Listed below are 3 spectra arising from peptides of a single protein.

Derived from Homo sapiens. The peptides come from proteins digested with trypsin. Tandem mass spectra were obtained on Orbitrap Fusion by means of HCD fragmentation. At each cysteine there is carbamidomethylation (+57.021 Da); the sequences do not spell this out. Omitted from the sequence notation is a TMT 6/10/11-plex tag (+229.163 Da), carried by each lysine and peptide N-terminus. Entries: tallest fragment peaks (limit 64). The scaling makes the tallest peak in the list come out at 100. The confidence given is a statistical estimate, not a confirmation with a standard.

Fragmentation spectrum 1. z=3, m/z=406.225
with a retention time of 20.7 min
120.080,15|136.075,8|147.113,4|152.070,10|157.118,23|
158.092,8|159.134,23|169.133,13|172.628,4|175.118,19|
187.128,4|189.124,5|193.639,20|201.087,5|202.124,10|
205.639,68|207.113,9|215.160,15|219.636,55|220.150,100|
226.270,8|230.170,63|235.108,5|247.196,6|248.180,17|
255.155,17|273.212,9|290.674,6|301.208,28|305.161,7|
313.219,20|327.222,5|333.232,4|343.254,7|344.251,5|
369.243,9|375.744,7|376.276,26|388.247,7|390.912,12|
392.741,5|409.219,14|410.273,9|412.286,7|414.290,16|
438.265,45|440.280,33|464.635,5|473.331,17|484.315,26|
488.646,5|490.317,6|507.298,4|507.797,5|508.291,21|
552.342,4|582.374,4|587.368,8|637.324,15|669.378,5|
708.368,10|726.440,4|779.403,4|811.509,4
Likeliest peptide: AHAAEVSFR [99%]
Ions assigned:
175.118	y1
409.219	y3
508.291	y4
637.324	y5
708.368	y6
779.403	y7
301.208	b1
438.265	b2
219.636	b2++
255.155	b3++
290.674	b4++
158.092	y1-NH3
305.161	y2-NH3
273.212	a1
410.273	a2
120.080	Imm-F
230.170	whole tag

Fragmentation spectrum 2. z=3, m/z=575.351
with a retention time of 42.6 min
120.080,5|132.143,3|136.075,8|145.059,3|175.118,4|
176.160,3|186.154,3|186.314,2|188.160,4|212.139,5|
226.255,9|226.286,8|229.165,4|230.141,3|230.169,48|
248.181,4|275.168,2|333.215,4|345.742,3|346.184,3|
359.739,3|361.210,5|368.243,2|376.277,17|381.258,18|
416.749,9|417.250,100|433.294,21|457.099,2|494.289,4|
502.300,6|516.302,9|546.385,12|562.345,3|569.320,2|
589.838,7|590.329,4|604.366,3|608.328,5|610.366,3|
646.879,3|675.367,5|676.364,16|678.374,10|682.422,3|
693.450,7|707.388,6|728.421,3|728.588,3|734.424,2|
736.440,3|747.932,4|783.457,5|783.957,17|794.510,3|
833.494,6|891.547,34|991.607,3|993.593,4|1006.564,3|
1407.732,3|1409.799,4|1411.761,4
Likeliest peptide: MKDPTFLGK [99%]
Ions assigned:
376.277	y1
433.294	y2
546.385	y3
693.450	y4
794.510	y5
891.547	y6
1006.564	y7
682.422	y8++
361.210	b1
359.739	b2++
833.494	b3
417.250	b3++
516.302	b5++
589.838	b6++
333.215	a1
120.080	Imm-F
230.169	whole tag

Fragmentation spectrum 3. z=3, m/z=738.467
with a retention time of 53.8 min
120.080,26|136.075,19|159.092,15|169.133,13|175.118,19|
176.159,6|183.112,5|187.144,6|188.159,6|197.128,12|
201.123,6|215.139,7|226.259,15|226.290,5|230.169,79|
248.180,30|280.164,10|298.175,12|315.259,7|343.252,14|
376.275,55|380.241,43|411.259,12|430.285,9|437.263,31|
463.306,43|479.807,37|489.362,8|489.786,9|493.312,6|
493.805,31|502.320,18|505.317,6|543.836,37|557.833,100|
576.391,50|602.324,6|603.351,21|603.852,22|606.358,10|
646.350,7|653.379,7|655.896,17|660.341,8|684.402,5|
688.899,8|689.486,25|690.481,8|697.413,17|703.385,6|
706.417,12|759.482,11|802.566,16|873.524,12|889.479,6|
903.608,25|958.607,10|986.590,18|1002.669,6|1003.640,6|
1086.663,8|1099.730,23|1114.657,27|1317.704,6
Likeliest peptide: KGDNLQPVTLILSK [99%]
Ions assigned:
376.275	y1
463.306	y2
576.391	y3
802.566	y5
903.608	y6
1002.669	y7
1099.730	y8
759.482	b3
380.241	b3++
873.524	b4
437.263	b4++
986.590	b5
493.805	b5++
1114.657	b6
557.833	b6++
606.358	b7++
655.896	b8++
706.417	b9++
697.413	b9-H2O++
958.607	a5
1086.663	a6
169.133	internal-PV-CO
183.112	internal-VT-H2O
187.144	internal-TL-CO
197.128	internal-PV
201.123	internal-VT
215.139	internal-TL
280.164	internal-PVT-H2O
298.175	internal-PVT
411.259	internal-PVTL
230.169	whole tag

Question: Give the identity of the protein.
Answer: Protein TASOR 2 (TASOR2, Q5VWN6).